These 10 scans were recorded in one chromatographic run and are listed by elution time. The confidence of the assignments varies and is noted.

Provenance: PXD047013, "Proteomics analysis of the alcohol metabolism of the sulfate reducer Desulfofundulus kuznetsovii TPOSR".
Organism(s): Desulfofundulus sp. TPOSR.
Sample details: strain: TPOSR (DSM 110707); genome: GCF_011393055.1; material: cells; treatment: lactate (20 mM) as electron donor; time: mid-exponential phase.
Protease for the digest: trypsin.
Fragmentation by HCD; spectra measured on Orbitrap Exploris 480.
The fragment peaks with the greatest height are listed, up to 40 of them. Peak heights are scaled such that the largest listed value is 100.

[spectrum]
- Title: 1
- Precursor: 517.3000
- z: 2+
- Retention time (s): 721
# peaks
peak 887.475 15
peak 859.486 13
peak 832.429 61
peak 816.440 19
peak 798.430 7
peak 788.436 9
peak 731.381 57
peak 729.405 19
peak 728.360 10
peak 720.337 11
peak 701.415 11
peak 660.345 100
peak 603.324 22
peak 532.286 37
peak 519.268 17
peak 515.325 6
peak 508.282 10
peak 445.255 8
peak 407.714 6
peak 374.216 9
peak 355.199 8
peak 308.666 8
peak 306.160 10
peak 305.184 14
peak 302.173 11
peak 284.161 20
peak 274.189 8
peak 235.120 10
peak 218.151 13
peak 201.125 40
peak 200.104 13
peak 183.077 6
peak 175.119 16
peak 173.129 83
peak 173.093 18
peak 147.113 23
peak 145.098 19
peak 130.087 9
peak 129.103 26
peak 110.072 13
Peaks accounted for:
201.125: y2-NH3
129.103: y1-H2O
147.113: y1
816.440: b7
729.405: b6
519.268: b4
887.475: b8
305.184: y3
218.151: y2
859.486: a8
701.415: a6
788.436: y7-H2O
130.087: y1-NH3
308.666: b5(2+)
798.430: b7-H2O
515.325: y5
Likeliest peptide: ARQYPLSAK
How sure: likely
Alternatives: nothing close
Neutral mass: 1032.585 Da
Likely also present: SLTAGASAAGAR [z=2] - y1 175.119, b3 302.173, y4 374.216, y5 445.255, y6 532.286, y7 603.324, y8 660.345, y9 731.381, y10 832.429

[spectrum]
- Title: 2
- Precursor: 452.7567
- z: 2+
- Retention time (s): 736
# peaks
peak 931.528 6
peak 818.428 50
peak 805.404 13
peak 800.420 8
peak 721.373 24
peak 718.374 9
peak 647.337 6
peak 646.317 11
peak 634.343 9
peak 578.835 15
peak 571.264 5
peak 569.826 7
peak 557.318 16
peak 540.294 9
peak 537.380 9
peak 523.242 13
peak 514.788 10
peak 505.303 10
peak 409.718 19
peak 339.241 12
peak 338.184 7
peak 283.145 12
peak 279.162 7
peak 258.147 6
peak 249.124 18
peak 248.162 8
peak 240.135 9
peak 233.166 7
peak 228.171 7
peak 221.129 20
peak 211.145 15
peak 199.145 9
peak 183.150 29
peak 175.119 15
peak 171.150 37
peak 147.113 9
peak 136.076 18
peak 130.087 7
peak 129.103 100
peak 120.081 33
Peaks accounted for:
120.081: imm(F)
221.129: a2
249.124: b2
557.318: y4
175.119: y1
540.294: y4-NH3
279.162: y4(2+)
Likeliest peptide: TFVPERR
How sure: unlikely
Alternatives: nothing close
Neutral mass: 903.499 Da

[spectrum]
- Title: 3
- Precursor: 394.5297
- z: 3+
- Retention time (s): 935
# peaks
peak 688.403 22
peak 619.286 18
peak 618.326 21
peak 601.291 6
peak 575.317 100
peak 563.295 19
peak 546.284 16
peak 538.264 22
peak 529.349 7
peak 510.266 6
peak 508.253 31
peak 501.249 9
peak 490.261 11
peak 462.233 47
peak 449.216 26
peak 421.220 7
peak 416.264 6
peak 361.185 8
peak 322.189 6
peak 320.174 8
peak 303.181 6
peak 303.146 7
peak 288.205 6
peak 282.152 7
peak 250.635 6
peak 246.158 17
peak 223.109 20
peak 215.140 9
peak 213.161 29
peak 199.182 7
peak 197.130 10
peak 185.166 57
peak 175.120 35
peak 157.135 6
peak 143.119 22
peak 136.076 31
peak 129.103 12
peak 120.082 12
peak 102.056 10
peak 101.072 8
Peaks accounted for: none made
Likeliest peptide: no reliable match
Neutral mass: 1180.567 Da

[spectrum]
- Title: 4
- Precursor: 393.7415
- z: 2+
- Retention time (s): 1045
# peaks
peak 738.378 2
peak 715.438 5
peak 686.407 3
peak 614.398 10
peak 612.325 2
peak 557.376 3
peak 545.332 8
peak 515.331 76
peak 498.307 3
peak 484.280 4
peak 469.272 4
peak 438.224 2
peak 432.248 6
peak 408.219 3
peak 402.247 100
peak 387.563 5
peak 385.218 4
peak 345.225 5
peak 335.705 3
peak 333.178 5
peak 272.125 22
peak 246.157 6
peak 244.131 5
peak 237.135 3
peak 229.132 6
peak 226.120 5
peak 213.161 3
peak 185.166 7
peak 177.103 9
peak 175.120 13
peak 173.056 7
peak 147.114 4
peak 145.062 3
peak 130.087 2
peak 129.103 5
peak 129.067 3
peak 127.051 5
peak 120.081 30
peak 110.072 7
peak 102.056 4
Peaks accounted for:
545.332: y5
432.248: y4
129.103: y1-H2O
333.178: y3
715.438: y7
102.056: imm(E)
147.114: y1
129.067: b2
130.087: y1-NH3
Likeliest peptide: AGILVGEK
How sure: probable
Alternatives: nothing close
Neutral mass: 785.468 Da

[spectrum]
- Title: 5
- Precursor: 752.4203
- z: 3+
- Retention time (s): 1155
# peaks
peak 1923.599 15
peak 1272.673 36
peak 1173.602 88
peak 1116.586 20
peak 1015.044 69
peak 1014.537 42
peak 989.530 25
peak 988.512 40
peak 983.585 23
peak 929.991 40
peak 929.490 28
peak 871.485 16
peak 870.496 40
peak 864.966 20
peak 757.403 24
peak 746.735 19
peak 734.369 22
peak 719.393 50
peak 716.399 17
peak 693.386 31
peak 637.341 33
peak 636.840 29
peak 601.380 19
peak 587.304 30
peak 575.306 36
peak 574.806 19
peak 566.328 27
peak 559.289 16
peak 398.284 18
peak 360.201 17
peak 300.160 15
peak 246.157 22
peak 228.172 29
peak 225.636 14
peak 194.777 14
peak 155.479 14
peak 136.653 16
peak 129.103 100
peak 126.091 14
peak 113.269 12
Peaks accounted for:
1173.602: y12
1015.044: y19(2+)+i
719.393: y20(3+)
1014.537: y19(2+)
870.496: b7
988.512: y9
929.991: y18(2+)+i
1272.673: y13
637.341: y13(2+)+i
693.386: y14(2+)
587.304: y12(2+)
228.172: b2
636.840: y13(2+)
929.490: y18(2+)
757.403: b6
983.585: b8
246.157: y2
1116.586: y11
864.966: y17(2+)
601.380: y5
746.735: p-NH3(3+)
398.284: b3
716.399: y6
360.201: y3
126.091: imm(K(ac)-NH3)
Likeliest peptide: VKK(ac)EETIIVGGAGSQDKINAR
How sure: confident
Alternatives: nothing close
Neutral mass: 2254.239 Da

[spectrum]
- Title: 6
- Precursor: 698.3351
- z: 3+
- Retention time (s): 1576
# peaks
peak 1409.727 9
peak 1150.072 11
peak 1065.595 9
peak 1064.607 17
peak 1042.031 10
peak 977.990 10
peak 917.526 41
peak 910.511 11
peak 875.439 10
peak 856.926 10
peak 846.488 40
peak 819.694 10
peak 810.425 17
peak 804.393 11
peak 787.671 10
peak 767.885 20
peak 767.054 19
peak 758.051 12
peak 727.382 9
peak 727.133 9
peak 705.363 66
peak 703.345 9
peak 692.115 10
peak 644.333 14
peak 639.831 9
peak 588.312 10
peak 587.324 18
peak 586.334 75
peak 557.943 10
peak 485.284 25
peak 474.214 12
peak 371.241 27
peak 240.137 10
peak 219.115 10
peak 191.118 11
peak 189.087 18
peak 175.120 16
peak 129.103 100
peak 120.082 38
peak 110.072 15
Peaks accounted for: none made
Likeliest peptide: unassigned
Neutral mass: 2091.983 Da

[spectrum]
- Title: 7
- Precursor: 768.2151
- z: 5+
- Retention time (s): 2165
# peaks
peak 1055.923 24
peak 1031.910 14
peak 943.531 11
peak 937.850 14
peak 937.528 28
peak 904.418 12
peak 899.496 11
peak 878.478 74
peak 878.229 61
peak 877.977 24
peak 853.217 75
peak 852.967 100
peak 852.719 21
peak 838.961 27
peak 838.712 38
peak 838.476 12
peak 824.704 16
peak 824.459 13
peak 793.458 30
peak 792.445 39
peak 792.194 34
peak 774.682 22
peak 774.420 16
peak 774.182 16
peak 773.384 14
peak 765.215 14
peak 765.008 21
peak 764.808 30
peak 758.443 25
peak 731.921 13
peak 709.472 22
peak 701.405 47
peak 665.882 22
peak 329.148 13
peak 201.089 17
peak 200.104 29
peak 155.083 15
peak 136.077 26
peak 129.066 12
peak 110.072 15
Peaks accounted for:
764.808: p-NH3(5+)
200.104: b3
765.008: p-NH3(5+)+i
110.072: imm(H)
1031.910: y29(3+)
765.215: p-NH3(5+)+2i
773.384: y7
824.459: y15(2+)
329.148: b4
904.418: y8
129.066: b2
899.496: y25(3+)
Likeliest peptide: AGAETGGEAGNLIATLPARGPERPLLLVAHMDTVEPGR
How sure: possible
Alternatives: nothing close
Neutral mass: 3836.039 Da

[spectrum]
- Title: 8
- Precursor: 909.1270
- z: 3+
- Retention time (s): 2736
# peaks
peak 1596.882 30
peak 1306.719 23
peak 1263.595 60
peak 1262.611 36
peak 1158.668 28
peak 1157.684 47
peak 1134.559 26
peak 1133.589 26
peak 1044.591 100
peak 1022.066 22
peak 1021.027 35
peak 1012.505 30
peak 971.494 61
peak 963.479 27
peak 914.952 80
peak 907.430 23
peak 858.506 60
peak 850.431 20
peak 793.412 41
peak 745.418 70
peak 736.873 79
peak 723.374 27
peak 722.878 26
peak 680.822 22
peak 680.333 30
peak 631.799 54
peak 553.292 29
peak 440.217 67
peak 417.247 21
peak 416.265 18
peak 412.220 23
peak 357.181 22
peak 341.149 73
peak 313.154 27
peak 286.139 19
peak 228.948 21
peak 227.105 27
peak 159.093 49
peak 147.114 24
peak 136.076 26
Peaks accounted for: none made
Likeliest peptide: no reliable match
Neutral mass: 2724.359 Da

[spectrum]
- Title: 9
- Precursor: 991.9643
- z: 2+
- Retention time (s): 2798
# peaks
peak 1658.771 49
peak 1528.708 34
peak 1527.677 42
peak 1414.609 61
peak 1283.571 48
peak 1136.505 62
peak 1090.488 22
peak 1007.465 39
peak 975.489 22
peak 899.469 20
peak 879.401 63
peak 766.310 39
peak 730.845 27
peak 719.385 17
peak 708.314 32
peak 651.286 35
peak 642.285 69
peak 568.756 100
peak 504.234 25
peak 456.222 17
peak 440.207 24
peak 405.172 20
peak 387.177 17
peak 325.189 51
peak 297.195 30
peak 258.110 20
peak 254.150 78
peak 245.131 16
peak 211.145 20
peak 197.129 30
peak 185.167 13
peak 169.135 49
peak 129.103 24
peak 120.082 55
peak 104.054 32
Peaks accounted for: none made
Likeliest peptide: unassigned
Neutral mass: 1981.914 Da

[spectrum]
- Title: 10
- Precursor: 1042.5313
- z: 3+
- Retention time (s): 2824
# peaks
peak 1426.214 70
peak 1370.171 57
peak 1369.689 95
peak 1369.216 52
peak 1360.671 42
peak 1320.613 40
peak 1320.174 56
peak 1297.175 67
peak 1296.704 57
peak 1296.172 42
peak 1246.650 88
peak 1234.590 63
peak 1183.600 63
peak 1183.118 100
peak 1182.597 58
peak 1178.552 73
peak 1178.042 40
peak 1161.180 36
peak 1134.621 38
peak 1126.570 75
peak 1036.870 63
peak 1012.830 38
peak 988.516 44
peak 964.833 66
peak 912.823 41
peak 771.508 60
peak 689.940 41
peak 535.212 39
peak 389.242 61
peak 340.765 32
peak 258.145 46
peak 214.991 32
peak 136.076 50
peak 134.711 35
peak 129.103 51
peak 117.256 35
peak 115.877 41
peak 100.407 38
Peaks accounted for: none made
Likeliest peptide: none found
Neutral mass: 3124.572 Da